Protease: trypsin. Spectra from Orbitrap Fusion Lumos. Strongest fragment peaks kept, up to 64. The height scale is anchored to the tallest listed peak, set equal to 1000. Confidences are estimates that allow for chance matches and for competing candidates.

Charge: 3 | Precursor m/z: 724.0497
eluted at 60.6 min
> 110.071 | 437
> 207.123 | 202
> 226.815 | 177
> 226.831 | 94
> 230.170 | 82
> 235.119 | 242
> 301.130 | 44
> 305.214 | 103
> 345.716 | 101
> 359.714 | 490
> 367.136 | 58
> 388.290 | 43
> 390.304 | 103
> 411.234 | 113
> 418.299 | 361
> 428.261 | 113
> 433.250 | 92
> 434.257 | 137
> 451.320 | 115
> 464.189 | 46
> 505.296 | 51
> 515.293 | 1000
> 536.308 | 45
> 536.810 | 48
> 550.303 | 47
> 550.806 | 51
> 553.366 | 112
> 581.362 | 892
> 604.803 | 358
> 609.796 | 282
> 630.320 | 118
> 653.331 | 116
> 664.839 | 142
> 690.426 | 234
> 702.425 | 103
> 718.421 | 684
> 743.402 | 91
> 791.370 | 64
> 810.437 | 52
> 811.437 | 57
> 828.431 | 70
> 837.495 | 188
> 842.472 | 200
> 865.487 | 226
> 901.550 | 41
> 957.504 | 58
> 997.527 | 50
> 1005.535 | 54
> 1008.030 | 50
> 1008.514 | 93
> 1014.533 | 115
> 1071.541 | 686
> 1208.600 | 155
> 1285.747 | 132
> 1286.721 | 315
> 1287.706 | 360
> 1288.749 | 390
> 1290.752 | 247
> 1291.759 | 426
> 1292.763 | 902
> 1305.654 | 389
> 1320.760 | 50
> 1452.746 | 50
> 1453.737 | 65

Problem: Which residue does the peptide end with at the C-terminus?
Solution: R, that is, arginine.

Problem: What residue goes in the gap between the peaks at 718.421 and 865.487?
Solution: Between the peaks lies a gap of 147.066, matching phenylalanine (F), for which the residue mass is 147.068.

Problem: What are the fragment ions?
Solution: y4 428.261, y5 +S 515.293, y6 +D 630.320, y7 +I 743.402, y8 +V 842.472, y9 +D 957.504, y11 +GG 1071.541, y12 +H 1208.600, y12^2 604.803, y13 +P 1305.654, y13^2 653.331, b1 +[TMTpro]-L 418.299, b2 +Y 581.362, b3 +H 718.421, b3^2 359.714, b4 +F 865.487, b4^2 433.250, b6^2 +PH 550.303, b9^2 +GGD 664.839, b12^2 +VID 828.431, y4-NH3 411.234, a1 390.304, a2 553.366, a3 690.426, a4 837.495, internal PH-CO 207.123, internal PH 235.119, internal YH 301.130, internal HGGD 367.136, internal PHGGD 464.189, imm H 110.071, tag ion 305.214, b6^2 iso1 550.806

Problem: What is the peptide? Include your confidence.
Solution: [TMTpro]-LYHFPHGGDVIDSPGVR
Certainty: very high

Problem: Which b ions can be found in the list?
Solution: b1, b2, b3, b4, b6, b9 and b12.

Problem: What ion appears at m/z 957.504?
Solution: Ion: y9. m/z: 957.504. Corresponds to the last 9 residues (DVIDSPGVR), charge 1+.

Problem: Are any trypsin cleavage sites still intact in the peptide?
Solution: Count: 0.